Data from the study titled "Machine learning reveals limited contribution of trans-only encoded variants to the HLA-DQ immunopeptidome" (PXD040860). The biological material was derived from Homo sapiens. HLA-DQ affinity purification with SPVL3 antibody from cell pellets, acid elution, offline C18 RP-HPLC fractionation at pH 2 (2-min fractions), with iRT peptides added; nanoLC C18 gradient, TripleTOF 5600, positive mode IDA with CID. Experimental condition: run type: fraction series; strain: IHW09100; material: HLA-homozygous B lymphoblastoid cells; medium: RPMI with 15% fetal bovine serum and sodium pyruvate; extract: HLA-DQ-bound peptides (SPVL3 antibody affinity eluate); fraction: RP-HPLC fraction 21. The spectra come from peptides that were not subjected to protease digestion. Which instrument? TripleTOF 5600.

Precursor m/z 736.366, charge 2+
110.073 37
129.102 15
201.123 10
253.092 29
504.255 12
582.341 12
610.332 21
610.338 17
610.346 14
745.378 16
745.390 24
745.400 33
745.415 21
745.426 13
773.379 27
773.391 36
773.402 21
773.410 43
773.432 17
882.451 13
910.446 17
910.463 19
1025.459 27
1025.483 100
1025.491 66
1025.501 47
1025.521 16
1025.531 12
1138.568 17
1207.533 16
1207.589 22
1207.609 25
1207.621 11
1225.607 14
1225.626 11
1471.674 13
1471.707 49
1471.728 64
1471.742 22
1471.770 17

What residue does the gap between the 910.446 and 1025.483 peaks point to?
Gap of 115.037 observed, consistent with residue mass 115.027 for aspartate (D).

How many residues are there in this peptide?
13 residues in total.

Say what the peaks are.
110.073 (imm H) | 582.341 (a6) | 610.332 (b6) | 745.400 (a7) | 773.391 (b7) | 882.451 (a8) | 910.446 (b8) | 1025.483 (b9) | 1138.568 (b10) | 1207.589 (b11-H2O) | 1225.607 (b11) | 1471.728 (prec)

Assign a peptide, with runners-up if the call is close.
- [-17.0265]-QRGLTAYHDISLD, 99%

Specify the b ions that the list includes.
b6, b7, b8, b9, b10 and b11.

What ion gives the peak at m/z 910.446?
m/z 910.446: b8, the first 8 residues (QRGLTAYH), charge 1+.

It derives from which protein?
Integral membrane protein 2C (ITM2C, Q9NQX7), residues 149 to 161.

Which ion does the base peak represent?
Identity of m/z 1025.483: b9 - the first 9 residues (QRGLTAYHD), charge 1+.